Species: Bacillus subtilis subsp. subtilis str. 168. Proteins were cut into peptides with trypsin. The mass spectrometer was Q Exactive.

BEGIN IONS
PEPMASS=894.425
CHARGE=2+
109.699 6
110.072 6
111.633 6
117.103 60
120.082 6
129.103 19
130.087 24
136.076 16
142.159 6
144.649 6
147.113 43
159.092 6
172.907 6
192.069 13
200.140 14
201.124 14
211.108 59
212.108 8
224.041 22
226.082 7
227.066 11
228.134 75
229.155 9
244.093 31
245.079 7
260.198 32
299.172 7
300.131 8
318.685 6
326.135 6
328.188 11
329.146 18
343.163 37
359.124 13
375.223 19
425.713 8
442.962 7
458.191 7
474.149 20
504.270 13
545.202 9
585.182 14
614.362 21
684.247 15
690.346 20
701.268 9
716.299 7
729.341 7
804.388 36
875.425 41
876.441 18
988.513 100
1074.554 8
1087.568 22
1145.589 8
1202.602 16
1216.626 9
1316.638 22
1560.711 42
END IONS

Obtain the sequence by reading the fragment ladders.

Precursor m/z 894.425, charge 2+, neutral mass 1786.835 Da.

With water plus a proton (19.018) as the starting point, the y ladder from the C-terminus reads:
y1 147.113: +128.095 = K
y2 260.198: +113.085 = L/I
y3 375.223: +115.025 = D
y4 504.270: +129.047 = E
y5 690.346: +186.076 = W
y6 804.388: +114.042 = N
y7 875.425: +71.037 = A
y8 988.513: +113.088 = L/I
y9 1087.568: +99.055 = V
y10 1202.602: +115.034 = D
y11 1316.638: +114.036 = N
y13 1560.711: +244.073 = a gap, perhaps D + E, or M(+15.99) + P
Intact peptide (MH+) less the final y ion: 227.13 = a gap, perhaps A + R, or L/I + N, or Q + V

b ladder, starting at 1.007 for a proton, read from the N-terminus:
b2 228.134: +227.127 = a gap, perhaps A + R, or L/I + N, or Q + V
b3 343.163: +115.029 = D
b? 701.268: +358.105 = an unassigned stretch

Across the two ladders, b 343.163 to the complement of y 1316.638: 129.05 = E

That gives [227.127 Da]DENDVLANWEDLK; these steps do not settle the rest. L is written for L/I.

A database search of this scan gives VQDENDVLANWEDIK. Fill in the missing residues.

VQ accounts for the 227.127 gap (calc. 227.127).
The peptide's calculated mass is 1786.837 Da.

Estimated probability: 99%
Annotation: 988.513 (y8), 228.134 (b2), 211.108 (b2-NH3), 147.113 (y1), 1560.711 (y13), 875.425 (y7), 343.163 (b3), 804.388 (y6), 260.198 (y2), 244.093 (QD internal), 130.087 (y1-NH3), 1316.638 (y11), 1087.568 (y9), 690.346 (y5), 474.149 (DEND internal), 375.223 (y3), 129.103 (y1-H2O), 329.146 (NDV internal), 1202.602 (y10), 684.247 (b6-NH3), 200.140 (a2), 504.270 (y4), 227.066 (DE-H2O internal), 328.188 (DVL internal), 545.202 (NWED internal), 701.268 (b6), 245.079 (DE internal), 458.191 (ENDV internal), 299.172 (LAN internal), 326.135 (b3-NH3), 159.092 (W immonium)